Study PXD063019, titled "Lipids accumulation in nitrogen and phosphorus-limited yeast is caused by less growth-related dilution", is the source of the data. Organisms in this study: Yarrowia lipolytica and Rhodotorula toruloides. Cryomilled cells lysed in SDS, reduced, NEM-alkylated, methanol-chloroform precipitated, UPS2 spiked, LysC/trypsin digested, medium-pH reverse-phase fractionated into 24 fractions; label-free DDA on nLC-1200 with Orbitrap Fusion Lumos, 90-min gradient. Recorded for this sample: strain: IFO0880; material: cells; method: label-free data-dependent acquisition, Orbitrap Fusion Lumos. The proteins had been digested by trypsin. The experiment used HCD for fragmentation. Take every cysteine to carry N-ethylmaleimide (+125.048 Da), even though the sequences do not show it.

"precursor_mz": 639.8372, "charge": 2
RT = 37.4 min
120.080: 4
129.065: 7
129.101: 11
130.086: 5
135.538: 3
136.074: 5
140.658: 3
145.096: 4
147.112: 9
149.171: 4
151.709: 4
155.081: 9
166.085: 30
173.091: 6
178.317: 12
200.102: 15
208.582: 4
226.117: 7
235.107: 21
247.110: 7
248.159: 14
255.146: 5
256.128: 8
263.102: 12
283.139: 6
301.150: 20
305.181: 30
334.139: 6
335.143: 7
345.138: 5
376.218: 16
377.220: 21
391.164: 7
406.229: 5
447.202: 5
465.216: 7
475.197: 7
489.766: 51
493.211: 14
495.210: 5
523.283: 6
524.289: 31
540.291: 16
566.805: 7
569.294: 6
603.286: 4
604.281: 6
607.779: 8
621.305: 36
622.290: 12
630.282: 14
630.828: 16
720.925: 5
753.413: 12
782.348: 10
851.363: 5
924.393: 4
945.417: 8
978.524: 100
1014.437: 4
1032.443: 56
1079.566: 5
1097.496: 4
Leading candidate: GAATPQLAYTASK
ID confidence: 99%
PTMs: none
Formula: C56H91N15O19
Matched intensity: 41%
Bonds covered: 8 of 12
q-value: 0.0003
Measured neutral mass: 1277.660 Da
Residues whose order the peaks leave open: G1-A2, P5-Q6, L7-A8, A11-S12
Peaks accounted for:
* 129.065 = b2
* 129.101 = y1-18
* 130.086 = y1-17
* 136.074 = Imm-Y
* 147.112 = y1
* 200.102 = b3
* 283.139 = b4-18
* 301.150 = b4
* 305.181 = y3
* 406.229 = y4
* 489.766 = y9^2+
* 540.291 = y10^2+
* 566.805 = y11-18^2+
* 569.294 = y5
* 630.828 = prec-18^2+
* 753.413 = y7
* 978.524 = y9
* 1079.566 = y10